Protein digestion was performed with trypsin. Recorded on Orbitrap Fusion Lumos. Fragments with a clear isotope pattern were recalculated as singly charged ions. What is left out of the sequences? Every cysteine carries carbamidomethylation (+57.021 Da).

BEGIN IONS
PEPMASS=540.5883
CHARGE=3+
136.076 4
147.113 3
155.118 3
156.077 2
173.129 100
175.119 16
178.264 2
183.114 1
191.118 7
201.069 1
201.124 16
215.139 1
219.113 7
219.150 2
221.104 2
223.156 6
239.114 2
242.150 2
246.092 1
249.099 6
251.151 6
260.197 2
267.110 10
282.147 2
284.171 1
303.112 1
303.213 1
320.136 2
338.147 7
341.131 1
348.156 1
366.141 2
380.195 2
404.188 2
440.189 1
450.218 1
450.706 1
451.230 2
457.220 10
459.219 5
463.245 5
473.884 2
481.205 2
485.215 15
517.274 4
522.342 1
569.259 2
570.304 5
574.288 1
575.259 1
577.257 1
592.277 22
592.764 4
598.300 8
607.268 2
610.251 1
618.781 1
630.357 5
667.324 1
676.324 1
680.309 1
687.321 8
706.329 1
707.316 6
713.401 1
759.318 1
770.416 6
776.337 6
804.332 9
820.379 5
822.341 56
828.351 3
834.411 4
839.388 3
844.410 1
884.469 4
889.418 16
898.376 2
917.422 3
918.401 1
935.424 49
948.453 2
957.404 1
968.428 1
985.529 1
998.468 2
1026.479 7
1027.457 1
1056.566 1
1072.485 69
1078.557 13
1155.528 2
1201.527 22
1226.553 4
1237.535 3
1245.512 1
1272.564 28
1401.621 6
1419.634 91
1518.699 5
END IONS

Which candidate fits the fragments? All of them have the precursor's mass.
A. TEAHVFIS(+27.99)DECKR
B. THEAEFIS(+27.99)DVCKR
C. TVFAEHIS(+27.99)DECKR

The answer is C.

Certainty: highly likely, 90%
Peak annotations:
a2	173.129
y1	175.119
b2-H2O	183.114
internal FA-CO	191.118
b2	201.124
internal FA	219.113
internal HI-CO	223.156
internal EH-CO	239.114
internal EH-H2O	249.099
internal HI	251.151
internal EH	267.110
y2	303.213
internal AEH-H2O	320.136
internal AEH	338.147
internal FAE	348.156
internal EHI	380.195
internal AEHI	451.230
b8²⁺	457.220
y3	463.245
y11³⁺	473.884
internal HIS(+27.99)D	481.205
internal FAEH	485.215
y4-NH3	575.259
b6-H2O	667.324
y5	707.316
y6-H2O	804.332
y6	822.341
y7-H2O	917.422
y7-NH3	918.401
y7	935.424
y8	1072.485
y9	1201.527
y10	1272.564
y11-H2O	1401.621
y11	1419.634
y12	1518.699